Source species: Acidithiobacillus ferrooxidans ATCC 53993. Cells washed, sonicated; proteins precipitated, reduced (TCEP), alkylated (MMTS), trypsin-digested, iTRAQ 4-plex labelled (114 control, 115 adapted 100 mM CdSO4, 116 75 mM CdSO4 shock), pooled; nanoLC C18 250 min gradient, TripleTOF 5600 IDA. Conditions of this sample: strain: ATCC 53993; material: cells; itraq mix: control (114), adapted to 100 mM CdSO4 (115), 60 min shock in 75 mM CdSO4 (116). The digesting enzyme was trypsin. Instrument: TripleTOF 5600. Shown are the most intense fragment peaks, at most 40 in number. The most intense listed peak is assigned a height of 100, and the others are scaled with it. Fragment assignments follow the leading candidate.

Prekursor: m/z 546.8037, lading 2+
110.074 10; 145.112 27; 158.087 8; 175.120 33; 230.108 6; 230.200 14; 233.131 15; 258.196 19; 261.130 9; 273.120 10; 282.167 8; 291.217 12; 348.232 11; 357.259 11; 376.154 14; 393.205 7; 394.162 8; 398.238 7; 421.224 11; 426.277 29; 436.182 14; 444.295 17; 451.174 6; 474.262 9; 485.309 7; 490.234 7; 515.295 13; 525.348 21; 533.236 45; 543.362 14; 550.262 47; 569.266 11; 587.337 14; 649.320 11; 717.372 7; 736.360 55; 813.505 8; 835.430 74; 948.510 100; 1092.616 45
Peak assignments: 835.430: y7; 736.360: y6; 550.262: y4; 533.236: y4-NH3; 1092.616: precursor; 175.120: y1; 426.277: b3-H2O; 525.348: b4-H2O; 258.196: b1; 444.295: b3; 230.200: a1; 436.182: y3-NH3; 543.362: b4; 357.259: b2; 649.320: y5; 273.120: y2-NH3
Top candidate: [+144.1021]-LVSVPYDR
Match confidence: almost certain
Chemical formula: C47[13C]3H81N12[15N]O14; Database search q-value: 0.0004; Source protein: Aminomethyl-transferring glycine dehydrogenase subunit GcvPA (DN052_02100, A0A2W1KHI3); Residues: 178-185; Protein's organism: Acidithiobacillus ferrooxidans